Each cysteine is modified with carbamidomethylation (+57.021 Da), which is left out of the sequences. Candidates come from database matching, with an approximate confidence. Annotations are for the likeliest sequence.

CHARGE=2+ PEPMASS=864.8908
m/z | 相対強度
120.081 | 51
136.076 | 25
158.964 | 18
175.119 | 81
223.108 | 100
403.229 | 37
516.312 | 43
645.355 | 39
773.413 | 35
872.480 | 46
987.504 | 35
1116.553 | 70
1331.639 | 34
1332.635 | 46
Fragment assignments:
a2: 223.108
y1: 175.119
y9: 1116.553
y7: 872.480
y11 iso1: 1332.635
y4: 516.312
y5: 645.355
y3: 403.229
y6: 773.413
y8: 987.504
y11: 1331.639
Y immonium: 136.076
Best match: SYM[Oxidation]SQEDVQELLDR (0.99)
Molecular formula: C71H113N19O29S; Calculated mass: 1727.7672 Da; Mass error: -0.1 ppm; Bonds covered: 9 of 13; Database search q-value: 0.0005; Cleavage: one end was not made by the enzyme

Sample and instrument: The specimen is from Rattus norvegicus. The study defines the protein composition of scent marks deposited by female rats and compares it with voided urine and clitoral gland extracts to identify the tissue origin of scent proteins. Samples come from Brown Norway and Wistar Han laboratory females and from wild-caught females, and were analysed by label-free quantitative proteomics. Sample conditions: method: nanoLC-MS/MS, data-dependent acquisition, label-free. Digestion was done with trypsin.